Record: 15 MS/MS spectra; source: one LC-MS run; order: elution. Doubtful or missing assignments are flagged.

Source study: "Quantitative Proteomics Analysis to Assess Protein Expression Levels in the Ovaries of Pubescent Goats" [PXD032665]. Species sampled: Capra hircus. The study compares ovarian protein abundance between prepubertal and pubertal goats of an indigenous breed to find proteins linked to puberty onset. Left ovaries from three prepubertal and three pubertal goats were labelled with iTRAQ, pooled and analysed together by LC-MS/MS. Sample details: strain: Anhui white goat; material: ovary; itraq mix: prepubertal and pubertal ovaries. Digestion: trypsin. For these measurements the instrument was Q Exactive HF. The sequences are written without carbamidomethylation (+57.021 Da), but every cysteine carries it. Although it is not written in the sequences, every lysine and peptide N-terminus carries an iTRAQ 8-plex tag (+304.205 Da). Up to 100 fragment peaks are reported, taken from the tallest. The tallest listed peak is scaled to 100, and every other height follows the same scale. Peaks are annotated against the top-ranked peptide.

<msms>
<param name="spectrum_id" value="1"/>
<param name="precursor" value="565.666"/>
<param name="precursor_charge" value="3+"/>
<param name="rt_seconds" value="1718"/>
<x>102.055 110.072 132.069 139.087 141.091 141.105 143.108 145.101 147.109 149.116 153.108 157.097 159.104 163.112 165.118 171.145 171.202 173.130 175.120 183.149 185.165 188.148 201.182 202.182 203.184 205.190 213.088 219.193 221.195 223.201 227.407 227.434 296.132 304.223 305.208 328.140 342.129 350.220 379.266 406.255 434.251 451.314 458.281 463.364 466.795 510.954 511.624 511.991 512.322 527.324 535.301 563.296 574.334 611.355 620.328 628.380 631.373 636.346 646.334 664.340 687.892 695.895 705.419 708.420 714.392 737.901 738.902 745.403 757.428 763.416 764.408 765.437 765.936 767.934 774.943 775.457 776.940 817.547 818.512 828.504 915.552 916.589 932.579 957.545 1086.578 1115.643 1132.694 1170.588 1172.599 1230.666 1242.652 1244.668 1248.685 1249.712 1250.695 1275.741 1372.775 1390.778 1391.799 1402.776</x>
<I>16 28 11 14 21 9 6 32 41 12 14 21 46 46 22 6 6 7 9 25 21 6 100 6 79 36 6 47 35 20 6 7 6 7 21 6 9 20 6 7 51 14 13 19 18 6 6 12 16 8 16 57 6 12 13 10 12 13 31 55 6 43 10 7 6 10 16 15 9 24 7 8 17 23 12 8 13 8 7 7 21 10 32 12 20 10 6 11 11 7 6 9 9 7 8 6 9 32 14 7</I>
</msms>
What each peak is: 102.055 = immonium E | 406.255 = a1 | 434.251 = b1 | 458.281 = y5-NH3 2+ | 466.795 = y5 2+ | 535.301 = a2 | 563.296 = b2 | 631.373 = y8 2+ | 636.346 = a3 | 646.334 = b3-H2O | 664.340 = b3 | 705.419 = y3-NH3 | 745.403 = b4-H2O | 763.416 = b4 | 818.512 = y4-NH3 | 915.552 = y5-NH3 | 932.579 = y5 | 1132.694 = y7
Likeliest peptide: EETVPLRKD
Reliability: 0.55
Neutral mass: 1693.976 Da

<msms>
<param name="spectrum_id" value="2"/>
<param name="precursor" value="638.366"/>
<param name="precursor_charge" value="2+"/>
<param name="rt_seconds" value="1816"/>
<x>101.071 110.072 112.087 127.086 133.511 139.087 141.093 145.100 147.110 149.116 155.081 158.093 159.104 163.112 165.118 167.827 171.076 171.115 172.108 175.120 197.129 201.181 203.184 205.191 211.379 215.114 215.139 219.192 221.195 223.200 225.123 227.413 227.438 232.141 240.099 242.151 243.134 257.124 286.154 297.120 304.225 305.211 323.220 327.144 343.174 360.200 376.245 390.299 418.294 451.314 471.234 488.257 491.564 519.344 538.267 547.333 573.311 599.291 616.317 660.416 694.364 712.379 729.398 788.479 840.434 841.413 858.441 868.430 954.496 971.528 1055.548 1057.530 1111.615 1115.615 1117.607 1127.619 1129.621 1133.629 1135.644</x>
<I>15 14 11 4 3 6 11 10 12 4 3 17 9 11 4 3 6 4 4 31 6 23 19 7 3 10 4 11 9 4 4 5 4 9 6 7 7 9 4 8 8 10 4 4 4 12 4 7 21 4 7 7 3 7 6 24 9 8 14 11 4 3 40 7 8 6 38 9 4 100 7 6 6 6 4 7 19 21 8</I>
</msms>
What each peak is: 101.071 = immonium Q | 112.087 = immonium R-NH3 | 158.093 = y1-NH3 | 175.120 = y1 | 215.114 = y2-NH3 | 232.141 = y2 | 257.124 = int QGA | 286.154 = y3-NH3 | 305.211 = tag ion | 343.174 = y4-NH3 | 360.200 = y4 | 390.299 = a1 | 418.294 = b1 | 471.234 = y5-NH3 | 488.257 = y5 | 519.344 = a2 | 547.333 = b2 | 599.291 = y6-NH3 | 616.317 = y6 | 660.416 = b3 | 712.379 = y7-NH3 | 729.398 = y7 | 788.479 = b4 | 840.434 = y8-H2O | 841.413 = y8-NH3 | 858.441 = y8
Likeliest peptide: LELQQGAGR
Reliability: 0.95
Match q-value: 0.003
Neutral mass: 1274.717 Da

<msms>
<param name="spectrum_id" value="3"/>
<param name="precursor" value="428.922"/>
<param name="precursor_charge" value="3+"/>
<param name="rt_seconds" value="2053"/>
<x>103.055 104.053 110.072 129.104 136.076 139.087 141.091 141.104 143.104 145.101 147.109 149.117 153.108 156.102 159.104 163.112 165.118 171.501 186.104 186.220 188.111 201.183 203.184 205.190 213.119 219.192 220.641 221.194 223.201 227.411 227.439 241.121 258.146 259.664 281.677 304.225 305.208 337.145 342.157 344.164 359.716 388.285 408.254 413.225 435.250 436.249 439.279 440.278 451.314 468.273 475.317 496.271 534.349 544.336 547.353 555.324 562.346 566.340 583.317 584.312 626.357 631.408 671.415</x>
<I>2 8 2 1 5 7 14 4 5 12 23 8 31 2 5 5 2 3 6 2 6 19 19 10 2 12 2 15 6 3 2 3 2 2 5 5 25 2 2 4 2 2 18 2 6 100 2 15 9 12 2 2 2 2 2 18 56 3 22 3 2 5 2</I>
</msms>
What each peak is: none
Likeliest peptide: not identified
Neutral mass: 1283.744 Da

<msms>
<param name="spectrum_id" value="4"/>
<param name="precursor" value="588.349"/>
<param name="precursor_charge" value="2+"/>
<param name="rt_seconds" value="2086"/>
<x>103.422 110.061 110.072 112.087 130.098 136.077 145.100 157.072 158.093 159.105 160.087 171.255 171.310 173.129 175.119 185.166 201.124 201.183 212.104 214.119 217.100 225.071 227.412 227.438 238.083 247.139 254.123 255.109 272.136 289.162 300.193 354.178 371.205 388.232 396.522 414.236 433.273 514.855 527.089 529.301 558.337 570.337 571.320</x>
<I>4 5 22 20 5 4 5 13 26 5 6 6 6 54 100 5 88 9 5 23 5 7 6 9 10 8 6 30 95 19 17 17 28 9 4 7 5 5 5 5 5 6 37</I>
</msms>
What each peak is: none
Likeliest peptide: not identified
Neutral mass: 1174.683 Da

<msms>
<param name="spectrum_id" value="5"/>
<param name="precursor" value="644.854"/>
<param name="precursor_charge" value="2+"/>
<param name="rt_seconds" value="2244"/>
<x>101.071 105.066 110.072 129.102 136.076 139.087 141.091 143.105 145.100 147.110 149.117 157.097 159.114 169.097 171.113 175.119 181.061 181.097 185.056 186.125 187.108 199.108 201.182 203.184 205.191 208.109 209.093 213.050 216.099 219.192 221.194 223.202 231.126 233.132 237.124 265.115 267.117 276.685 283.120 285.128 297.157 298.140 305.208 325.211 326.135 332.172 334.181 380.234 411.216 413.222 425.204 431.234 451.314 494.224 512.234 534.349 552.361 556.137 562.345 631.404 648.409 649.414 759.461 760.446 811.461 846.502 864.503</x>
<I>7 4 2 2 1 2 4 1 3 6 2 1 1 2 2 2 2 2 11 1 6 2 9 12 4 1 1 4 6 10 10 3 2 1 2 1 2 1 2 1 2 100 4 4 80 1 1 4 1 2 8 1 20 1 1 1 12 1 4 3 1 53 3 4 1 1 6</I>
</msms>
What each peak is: none
Likeliest peptide: none found
Neutral mass: 1287.693 Da

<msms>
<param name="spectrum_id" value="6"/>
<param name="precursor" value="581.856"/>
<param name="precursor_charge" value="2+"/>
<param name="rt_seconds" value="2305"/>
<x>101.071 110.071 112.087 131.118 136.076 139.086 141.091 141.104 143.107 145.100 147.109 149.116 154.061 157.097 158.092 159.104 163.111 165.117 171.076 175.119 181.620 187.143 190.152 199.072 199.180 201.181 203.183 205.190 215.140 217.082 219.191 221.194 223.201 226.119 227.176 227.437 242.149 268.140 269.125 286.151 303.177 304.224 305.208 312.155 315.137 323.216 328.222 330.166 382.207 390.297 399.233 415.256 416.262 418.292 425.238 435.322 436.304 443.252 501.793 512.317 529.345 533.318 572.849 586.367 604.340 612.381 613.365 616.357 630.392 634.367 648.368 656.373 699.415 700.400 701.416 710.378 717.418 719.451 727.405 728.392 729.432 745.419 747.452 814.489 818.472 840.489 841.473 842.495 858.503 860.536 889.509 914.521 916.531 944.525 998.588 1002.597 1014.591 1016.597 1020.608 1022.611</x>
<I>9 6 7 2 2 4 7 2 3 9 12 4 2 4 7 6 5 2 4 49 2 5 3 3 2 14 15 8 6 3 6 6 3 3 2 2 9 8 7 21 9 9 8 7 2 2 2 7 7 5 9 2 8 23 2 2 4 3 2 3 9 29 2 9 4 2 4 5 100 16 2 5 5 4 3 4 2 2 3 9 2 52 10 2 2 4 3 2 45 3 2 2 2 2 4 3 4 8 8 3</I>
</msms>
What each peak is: 101.071 = immonium Q | 112.087 = immonium R-NH3 | 158.092 = y1-NH3 | 175.119 = y1 | 286.151 = y2-NH3 | 303.177 = y2 | 312.155 = int ESL-H2O | 330.166 = int ESL | 390.297 = a1 | 399.233 = y3-NH3 | 416.262 = y3 | 418.292 = b1 | 443.252 = int ESLI | 512.317 = y4-NH3 | 529.345 = y4 | 572.849 = p-H2O 2+ | 616.357 = b3-H2O | 634.367 = b3 | 727.405 = y6-H2O | 728.392 = y6-NH3 | 745.419 = y6 | 747.452 = b4 | 860.536 = b5
Likeliest peptide: LESLIQR
Reliability: 0.35
Next best: LESLLQR, 0.15
Neutral mass: 1161.697 Da

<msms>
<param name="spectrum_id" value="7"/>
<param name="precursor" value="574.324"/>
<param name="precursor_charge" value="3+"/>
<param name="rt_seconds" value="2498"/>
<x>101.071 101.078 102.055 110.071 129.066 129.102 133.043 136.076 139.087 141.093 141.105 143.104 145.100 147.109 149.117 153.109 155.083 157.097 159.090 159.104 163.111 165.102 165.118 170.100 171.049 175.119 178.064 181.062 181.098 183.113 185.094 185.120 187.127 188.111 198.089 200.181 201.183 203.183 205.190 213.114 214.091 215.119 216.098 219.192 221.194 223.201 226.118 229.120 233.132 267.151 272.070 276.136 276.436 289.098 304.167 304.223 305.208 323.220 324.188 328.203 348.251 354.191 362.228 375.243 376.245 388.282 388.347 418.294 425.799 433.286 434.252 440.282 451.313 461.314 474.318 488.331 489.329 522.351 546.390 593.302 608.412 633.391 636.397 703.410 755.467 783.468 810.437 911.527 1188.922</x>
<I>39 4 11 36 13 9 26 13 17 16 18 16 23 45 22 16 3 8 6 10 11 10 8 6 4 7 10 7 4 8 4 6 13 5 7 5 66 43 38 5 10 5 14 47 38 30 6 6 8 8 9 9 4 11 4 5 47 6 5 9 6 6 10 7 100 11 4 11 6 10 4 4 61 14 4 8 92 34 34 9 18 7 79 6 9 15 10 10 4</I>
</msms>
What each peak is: 101.071 = immonium Q | 133.043 = immonium C(cam) | 305.208 = tag ion | 348.251 = a1 | 376.245 = b1 | 451.313 = y1 | 489.329 = b2 | 522.351 = y2 | 636.397 = b3 | 755.467 = a4 | 783.468 = b4 | 810.437 = y4 | 911.527 = b5
Likeliest peptide: AIFFQCQAK
Reliability: 0.90
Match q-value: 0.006
Neutral mass: 1719.950 Da

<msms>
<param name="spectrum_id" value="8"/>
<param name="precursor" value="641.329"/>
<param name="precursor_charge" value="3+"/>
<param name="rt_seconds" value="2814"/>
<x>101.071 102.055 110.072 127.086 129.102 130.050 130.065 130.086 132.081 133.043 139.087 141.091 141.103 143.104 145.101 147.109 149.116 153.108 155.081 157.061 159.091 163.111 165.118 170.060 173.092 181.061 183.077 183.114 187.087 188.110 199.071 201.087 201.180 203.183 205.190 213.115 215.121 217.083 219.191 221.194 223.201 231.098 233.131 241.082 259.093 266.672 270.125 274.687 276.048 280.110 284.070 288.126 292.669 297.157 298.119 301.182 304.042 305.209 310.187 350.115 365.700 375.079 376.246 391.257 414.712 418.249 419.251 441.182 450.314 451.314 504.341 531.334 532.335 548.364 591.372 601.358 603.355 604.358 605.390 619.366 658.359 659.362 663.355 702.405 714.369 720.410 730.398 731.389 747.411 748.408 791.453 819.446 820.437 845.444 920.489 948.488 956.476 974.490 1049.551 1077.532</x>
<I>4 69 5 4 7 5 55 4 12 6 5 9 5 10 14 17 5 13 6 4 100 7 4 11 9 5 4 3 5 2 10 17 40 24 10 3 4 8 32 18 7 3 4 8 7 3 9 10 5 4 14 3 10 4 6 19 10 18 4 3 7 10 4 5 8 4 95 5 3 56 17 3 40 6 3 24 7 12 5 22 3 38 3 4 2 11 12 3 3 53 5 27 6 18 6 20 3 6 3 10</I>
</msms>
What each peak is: 101.071 = immonium Q | 102.055 = immonium E | 274.687 = y2 2+ | 305.209 = tag ion | 376.246 = b1 | 451.314 = y1 | 531.334 = y2-NH3 | 548.364 = y2 | 601.358 = b3 | 702.405 = a4 | 730.398 = b4
Likeliest peptide: APQEDGMEDPPK
Reliability: 0.45
Neutral mass: 1920.965 Da

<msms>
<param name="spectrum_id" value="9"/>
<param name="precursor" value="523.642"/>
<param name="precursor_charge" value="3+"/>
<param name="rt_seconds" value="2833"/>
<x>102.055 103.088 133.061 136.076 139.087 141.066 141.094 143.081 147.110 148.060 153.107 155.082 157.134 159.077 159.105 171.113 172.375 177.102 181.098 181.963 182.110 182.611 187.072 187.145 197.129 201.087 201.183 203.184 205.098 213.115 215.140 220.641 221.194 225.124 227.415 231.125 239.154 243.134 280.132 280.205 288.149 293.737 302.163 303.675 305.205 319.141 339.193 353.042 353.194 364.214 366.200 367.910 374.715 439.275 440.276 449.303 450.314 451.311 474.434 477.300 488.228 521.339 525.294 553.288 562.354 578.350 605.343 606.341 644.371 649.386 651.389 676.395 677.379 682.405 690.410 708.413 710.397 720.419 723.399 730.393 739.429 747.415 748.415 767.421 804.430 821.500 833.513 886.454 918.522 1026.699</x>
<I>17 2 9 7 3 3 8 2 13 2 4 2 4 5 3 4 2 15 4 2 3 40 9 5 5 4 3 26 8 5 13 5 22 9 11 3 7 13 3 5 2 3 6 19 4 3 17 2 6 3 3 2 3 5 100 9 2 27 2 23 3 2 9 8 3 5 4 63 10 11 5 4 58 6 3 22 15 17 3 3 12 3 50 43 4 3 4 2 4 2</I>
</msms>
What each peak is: 102.055 = immonium E | 449.303 = a2 | 477.300 = b2 | 562.354 = y2-H2O | 578.350 = a3 | 606.341 = b3 | 649.386 = a4 | 677.379 = b4 | 918.522 = b6
Likeliest peptide: ATEAQIAEK
Reliability: 0.70
Neutral mass: 1567.904 Da

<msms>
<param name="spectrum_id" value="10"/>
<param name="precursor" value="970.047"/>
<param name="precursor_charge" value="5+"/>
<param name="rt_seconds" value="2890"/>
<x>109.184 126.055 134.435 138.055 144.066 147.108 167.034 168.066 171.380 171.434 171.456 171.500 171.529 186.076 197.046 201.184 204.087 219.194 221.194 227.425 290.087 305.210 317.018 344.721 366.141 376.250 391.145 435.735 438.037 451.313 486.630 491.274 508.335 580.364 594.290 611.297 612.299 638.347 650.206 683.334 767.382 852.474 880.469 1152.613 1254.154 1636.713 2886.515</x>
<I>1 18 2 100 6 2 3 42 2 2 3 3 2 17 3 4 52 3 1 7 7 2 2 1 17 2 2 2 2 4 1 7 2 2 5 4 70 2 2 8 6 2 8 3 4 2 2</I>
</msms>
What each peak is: none
Likeliest peptide: unassigned
Neutral mass: 4845.199 Da

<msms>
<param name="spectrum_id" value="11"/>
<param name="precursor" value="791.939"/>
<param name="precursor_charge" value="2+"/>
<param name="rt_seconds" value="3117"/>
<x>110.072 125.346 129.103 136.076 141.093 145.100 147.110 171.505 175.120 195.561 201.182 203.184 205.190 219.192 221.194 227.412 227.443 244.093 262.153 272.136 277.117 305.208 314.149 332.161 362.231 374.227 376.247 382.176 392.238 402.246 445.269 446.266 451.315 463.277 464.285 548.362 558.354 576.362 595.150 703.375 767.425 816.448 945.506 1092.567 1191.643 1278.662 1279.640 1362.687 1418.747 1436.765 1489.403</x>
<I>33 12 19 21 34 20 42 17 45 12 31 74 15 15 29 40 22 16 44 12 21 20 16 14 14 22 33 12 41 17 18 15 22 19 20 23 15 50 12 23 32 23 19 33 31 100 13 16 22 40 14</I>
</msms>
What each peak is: 175.120 = y1 | 272.136 = y2-NH3 | 392.238 = b1 | 402.246 = y3 | 703.375 = y6 | 767.425 = b4 | 816.448 = y7 | 945.506 = y8 | 1092.567 = y9 | 1191.643 = y10
Likeliest peptide: SVFEIATELNR
Reliability: 0.95
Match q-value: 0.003
Neutral mass: 1581.863 Da

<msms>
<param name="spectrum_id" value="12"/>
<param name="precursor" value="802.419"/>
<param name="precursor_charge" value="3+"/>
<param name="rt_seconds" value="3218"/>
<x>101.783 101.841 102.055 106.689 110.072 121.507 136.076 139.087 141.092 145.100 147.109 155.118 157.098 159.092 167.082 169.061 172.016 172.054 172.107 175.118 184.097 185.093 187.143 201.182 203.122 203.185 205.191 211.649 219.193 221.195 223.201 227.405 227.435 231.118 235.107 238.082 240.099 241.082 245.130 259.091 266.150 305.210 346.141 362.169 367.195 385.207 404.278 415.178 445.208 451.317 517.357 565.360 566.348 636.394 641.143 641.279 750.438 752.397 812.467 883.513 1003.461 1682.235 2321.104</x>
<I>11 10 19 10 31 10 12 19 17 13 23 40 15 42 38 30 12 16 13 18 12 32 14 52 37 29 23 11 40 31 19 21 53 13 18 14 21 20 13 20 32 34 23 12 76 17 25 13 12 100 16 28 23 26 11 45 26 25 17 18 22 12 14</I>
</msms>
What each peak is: none
Likeliest peptide: no confident match
Neutral mass: 2404.235 Da

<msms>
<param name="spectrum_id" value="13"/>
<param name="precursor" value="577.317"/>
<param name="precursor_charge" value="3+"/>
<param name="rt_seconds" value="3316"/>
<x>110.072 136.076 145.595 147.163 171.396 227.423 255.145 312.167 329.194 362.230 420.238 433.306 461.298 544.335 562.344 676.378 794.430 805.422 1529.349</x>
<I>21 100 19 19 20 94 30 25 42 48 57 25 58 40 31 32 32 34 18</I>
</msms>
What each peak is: 136.076 = immonium Y | 255.145 = y2-NH3 | 312.167 = y3-NH3 | 329.194 = y3 | 362.230 = b1 | 433.306 = a2 | 461.298 = b2 | 544.335 = b3-H2O | 562.344 = b3 | 676.378 = y6 | 794.430 = b5-H2O | 805.422 = y7
Likeliest peptide: GVTYSLESFLGPR
Reliability: 0.95
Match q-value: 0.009
Neutral mass: 1728.929 Da

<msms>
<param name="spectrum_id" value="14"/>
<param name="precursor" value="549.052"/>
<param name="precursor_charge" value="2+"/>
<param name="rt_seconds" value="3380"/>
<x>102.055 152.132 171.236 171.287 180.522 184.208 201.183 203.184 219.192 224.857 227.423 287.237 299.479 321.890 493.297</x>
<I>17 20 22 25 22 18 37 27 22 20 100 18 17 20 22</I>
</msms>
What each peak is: none
Likeliest peptide: unassigned
Neutral mass: 1096.089 Da

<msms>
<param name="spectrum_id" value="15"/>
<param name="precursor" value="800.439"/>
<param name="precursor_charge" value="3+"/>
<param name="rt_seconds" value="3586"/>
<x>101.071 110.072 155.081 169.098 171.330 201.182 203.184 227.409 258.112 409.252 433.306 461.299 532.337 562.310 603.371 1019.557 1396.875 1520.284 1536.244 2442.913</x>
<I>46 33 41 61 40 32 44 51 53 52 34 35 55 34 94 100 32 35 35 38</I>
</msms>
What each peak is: none
Likeliest peptide: none found
Neutral mass: 2398.295 Da